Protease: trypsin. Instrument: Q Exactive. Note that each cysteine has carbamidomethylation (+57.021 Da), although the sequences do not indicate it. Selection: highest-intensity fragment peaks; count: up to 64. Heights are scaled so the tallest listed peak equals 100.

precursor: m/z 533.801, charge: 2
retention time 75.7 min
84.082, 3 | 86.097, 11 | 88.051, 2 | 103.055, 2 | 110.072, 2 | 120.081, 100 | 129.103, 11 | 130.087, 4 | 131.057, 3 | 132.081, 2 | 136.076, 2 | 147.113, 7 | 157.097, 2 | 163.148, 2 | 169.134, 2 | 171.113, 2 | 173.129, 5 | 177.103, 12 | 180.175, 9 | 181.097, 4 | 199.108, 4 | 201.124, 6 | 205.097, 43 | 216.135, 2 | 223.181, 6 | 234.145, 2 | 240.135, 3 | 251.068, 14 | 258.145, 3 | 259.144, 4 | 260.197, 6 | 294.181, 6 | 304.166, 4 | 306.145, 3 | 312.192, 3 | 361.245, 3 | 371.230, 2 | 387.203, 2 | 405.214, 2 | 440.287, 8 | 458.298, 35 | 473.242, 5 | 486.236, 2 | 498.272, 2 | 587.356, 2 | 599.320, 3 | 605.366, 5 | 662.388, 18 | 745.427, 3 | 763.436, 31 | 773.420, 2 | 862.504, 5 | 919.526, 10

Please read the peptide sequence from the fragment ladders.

Precursor at m/z 533.801 and 2+, hence neutral mass 1065.587 Da.

y series read C-terminus first; origin at water plus a proton (19.018):
y1 147.113: +128.095 = K
y2 260.197: +113.084 = L/I
y3 361.245: +101.048 = T
y4 458.298: +97.053 = P
y5 605.366: +147.068 = F
y6 662.388: +57.022 = G
y7 763.436: +101.048 = T
y8 862.504: +99.068 = V
y9 919.526: +57.022 = G
Delta mass, final y ion to intact peptide (MH+): 147.07 = F

In the b series, reading runs from the N-terminus and begins at a proton (1.007):
b2 205.097: +204.090 = perhaps F + G (order unknown)
b3 304.166: +99.069 = V
b4 405.214: +101.048 = T

We match the spectrum to FGVTGFPTLK, calculated mass 1065.586 Da. Caveat: nothing in these steps tells L from I.

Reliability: 0.99
Fragment annotation: 147.113 (y1), 260.197 (y2), 361.245 (y3), 458.298 (y4), 605.366 (y5), 662.388 (y6), 763.436 (y7), 862.504 (y8), 919.526 (y9), 205.097 (b2), 304.166 (b3), 405.214 (b4), 129.103 (y1-H2O), 130.087 (y1-NH3), 440.287 (y4-H2O), 587.356 (y5-H2O), 294.181 (y5-H2O 2+), 745.427 (y7-H2O), 387.203 (b4-H2O), 177.103 (a2), 157.097 (internal GV), 171.113 (internal PT-CO), 173.129 (internal VT-CO), 181.097 (internal PT-H2O), 199.108 (internal PT), 201.124 (internal VT), 240.135 (internal GVT-H2O), 258.145 (internal GVT), 306.145 (internal TGF), 312.192 (internal PTL), 84.082 (imm K-NH3), 86.097 (imm L/I), 120.081 (imm F)